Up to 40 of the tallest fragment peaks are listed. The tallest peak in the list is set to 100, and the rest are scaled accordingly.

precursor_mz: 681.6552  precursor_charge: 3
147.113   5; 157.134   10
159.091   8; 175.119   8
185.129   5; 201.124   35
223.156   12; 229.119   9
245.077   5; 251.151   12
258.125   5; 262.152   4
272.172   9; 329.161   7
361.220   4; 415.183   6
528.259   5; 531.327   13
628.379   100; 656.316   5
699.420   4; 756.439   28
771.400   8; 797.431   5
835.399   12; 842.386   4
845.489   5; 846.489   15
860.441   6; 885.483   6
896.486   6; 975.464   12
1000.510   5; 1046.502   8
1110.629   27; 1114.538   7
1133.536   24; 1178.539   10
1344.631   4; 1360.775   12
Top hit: WAAAQQADGGSDEGAPGLVSR, very strong, 99%
Modified residues: none | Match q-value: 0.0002 | Protein match: L-cysteine:1D-myo-inositol 2-amino-2-deoxy-alpha-D-glucopyranoside ligase (mshC, A0ABY3Z9M7) | Organism: Streptomyces rimosus | Residues the ladder does not order: W1-A2, A4-Q5, A7-D8, G9-S11, G17-L18
Fragment assignments:
y1+: 175.12
y2+: 262.15
y3+: 361.22
y5+: 531.33
y6+: 628.38
y7+: 699.42
y8+: 756.44
y9+: 885.48
y10+: 1000.51
b2+: 258.13
b3+: 329.16
b5+: 528.26
b6+: 656.32
b8+: 842.39
int. DE: 245.08
imm W: 159.09

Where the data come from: The biological material was derived from Streptomyces rimosus subsp. rimosus. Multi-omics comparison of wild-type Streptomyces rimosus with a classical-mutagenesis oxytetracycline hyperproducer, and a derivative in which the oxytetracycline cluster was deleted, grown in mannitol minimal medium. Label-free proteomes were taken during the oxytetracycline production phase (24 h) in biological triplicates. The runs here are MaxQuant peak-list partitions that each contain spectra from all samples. Sample details: material: cells. For digestion, trypsin was used. Acquisition instrument: Q Exactive HF. Multiply charged fragments may be listed at their singly charged m/z, since the data were charge-deconvoluted.